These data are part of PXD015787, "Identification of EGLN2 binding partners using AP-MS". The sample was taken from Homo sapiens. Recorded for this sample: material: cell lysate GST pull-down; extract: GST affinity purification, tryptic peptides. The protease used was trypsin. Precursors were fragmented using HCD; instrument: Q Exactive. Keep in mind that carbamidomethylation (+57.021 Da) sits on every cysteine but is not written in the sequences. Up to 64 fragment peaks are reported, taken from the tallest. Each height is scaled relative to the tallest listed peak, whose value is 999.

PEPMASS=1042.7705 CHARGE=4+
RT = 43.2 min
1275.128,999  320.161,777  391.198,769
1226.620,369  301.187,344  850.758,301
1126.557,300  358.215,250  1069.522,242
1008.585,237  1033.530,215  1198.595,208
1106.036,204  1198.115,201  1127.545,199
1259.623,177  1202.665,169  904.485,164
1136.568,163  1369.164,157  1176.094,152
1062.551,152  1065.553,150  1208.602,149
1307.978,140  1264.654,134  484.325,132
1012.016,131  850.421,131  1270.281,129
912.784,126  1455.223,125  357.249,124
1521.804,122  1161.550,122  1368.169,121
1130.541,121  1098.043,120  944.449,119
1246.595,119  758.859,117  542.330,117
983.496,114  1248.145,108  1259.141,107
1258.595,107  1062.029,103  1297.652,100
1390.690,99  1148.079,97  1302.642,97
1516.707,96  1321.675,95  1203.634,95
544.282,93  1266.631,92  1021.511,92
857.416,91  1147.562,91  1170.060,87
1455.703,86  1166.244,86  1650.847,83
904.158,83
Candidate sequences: {"M[+15.9949]LLADQGQSWK[+43.0058]EEVVTVETWQEGSLKASCLYGQLPK": "very low, 15%", "[+43.0058]-M[+15.9949]LLADQGQSWKEEVVTVETWQEGSLKASCLYGQLPK": "very low, 15%"}
The peaks do not settle the modification site.
Neutral mass: 4167.053 Da
Marked peaks under the best match:
357.25 y3
542.33 y5
1033.53 y18(2+)
1065.55 y9
1098.04 y19(2+)
1136.57 y10
1147.56 y20(2+)
1198.12 y21(2+)
1259.62 b21(2+)
1264.65 y11
1516.71 b26(2+)
1521.80 y14
1650.85 y15